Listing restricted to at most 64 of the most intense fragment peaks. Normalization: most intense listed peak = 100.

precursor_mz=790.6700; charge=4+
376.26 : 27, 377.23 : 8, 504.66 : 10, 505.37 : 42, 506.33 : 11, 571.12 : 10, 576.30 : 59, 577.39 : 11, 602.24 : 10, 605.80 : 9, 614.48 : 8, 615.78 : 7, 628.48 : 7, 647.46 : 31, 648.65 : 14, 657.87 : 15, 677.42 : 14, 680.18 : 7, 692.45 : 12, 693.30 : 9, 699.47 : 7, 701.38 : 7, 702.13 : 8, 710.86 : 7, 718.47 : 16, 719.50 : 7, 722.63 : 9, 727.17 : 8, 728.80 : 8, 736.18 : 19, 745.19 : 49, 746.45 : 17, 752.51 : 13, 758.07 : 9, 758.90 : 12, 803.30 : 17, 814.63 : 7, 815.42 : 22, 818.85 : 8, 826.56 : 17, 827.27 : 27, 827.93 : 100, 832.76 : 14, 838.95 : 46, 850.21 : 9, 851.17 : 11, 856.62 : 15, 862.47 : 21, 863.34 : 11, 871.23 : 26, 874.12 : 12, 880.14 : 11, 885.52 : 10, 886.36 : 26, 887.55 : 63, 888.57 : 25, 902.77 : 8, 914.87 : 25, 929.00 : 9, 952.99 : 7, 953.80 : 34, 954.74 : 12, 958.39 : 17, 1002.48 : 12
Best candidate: [+229.1629]-FAQTPLPSSSSSSPAETPGAAAAVAAAEK[+229.1629]
Confidence in the match: secure, 99%
Theoretical neutral mass: 3158.6501 Da
Precursor mass error: +0.2 ppm
Matched intensity: 42%
Cleavages seen: 11 of 28
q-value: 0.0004
Observed mass: 3158.651 Da
Residues the ladder does not order: F1-T4, P5-L6, P7-S12, P14-E16, P18-A22, A23-V24
Fragment annotation:
376.26: y1
505.37: y2
506.33: y2 iso1
576.30: y3 or b3
628.48: y12²⁺
647.46: y4
648.65: y4 iso1
677.42: b4
718.47: y5
719.50: y5 iso1
746.45: a5
827.93: y16²⁺
871.23: y17²⁺
887.55: b6
888.57: y7
902.77: b16²⁺
952.99: b17²⁺

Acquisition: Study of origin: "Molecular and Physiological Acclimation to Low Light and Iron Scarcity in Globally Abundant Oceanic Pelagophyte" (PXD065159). Biological source: Pelagomonas calceolata. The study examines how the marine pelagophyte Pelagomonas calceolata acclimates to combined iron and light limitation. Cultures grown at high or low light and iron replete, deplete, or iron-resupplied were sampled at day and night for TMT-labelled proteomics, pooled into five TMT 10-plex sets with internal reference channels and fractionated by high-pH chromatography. Conditions of this sample: strain: CCMP1756; material: cells; medium: Aquil synthetic seawater; mixed conditions: iron replete, deplete and resupply at high and low light, day and night, plus pooled reference; fraction: 9. Proteins were proteolysed with trypsin. Precursors were fragmented using CID; instrument: LTQ Orbitrap Velos. Fragment m/z values are accurate only to about 0.5.